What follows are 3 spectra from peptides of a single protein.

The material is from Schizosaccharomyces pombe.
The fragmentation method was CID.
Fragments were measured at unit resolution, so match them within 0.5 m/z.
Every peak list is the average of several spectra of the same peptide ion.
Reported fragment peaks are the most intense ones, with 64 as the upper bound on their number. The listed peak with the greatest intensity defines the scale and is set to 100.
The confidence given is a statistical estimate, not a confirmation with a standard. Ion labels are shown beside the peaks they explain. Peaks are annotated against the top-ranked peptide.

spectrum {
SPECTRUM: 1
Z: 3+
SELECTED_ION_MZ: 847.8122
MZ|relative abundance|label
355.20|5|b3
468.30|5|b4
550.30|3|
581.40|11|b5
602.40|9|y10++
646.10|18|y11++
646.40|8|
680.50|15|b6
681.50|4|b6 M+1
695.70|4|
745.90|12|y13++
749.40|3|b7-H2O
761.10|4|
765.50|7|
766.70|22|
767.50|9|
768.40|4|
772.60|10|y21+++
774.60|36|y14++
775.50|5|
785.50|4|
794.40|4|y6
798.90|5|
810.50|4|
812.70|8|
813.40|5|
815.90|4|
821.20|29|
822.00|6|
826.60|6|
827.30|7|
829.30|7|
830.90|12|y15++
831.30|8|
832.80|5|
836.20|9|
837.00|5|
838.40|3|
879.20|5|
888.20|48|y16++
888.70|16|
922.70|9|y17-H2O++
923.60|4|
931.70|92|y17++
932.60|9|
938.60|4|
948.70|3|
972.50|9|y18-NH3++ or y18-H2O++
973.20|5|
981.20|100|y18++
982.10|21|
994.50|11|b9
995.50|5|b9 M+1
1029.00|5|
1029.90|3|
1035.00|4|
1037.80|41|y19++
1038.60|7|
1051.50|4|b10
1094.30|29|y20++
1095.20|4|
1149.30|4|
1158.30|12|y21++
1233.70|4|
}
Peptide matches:
* LLQLLVSNLGTVSNSHAFVM[Oxidation]LIR, 99%

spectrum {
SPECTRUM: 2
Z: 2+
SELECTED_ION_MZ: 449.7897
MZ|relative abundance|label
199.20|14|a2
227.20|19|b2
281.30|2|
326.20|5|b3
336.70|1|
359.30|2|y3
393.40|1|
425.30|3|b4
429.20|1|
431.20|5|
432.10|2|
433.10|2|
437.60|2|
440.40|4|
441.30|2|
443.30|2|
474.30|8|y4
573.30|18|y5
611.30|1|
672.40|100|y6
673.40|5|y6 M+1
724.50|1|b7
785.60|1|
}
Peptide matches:
* IIVVDAIR, 99%

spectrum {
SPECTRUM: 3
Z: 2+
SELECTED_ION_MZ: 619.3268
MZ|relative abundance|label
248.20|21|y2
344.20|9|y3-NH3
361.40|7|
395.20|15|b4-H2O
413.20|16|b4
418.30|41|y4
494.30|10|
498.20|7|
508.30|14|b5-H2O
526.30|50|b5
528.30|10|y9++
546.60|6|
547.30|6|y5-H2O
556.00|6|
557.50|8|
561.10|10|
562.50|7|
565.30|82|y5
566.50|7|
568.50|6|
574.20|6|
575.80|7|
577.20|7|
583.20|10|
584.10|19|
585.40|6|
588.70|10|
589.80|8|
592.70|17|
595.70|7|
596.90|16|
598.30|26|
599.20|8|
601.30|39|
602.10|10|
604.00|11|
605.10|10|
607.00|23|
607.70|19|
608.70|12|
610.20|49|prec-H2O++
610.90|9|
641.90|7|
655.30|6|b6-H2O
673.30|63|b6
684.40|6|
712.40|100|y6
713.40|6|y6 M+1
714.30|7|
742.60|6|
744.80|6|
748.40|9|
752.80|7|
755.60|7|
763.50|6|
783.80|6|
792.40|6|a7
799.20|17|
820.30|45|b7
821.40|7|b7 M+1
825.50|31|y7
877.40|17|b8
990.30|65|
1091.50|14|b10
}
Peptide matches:
* Q[Gln->pyro-Glu]ATELFFGITK, 99%

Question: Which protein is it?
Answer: Probable coatomer subunit gamma (sec21, P87140).

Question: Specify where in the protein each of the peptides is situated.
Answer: QATELFFGITK (61-71), LLQLLVSNLGTVSNSHAFVMLIR (233-255), IIVVDAIR (397-404).

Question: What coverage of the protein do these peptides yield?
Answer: Covered: 42 of 905 residues = 5%.